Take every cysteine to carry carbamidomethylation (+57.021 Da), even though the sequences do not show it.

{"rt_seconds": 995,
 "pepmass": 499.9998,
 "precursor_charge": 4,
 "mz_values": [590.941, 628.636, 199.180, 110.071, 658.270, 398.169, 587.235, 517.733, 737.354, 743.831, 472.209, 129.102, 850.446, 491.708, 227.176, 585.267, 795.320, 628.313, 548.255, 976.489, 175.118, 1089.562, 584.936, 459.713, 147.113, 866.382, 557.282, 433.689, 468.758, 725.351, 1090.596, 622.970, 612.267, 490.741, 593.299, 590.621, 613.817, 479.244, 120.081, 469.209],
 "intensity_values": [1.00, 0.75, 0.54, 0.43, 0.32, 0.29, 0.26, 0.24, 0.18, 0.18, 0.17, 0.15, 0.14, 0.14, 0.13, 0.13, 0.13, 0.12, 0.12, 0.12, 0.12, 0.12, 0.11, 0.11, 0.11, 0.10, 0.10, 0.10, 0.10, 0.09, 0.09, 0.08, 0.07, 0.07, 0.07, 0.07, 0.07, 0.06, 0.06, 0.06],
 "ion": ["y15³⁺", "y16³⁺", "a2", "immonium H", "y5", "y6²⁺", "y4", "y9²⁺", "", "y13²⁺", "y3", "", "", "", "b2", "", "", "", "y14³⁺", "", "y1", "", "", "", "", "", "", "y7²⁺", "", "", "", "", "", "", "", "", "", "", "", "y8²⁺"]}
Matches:
* LLQRPPEEPAAHAN(deam)CHR | 0.99
PTMs: deamidation on N14; Monoisotopic mass: 1995.9697 Da; Mass error: +0.2 ppm; Intensity explained: 65%; From protein: Inhibin alpha chain (INHA, P05111); Precursor neutral mass: 1995.970 Da; Residues whose order the peaks leave open: P5-E8, C15-H16

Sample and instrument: The sample was sourced from Homo sapiens. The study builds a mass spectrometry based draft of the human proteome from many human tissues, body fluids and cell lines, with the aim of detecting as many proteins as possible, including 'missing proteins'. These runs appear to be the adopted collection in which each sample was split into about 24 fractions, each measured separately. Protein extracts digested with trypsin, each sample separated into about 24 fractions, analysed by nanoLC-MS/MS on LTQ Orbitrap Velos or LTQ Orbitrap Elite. Digestion was done with trypsin. Peptides were fragmented with HCD.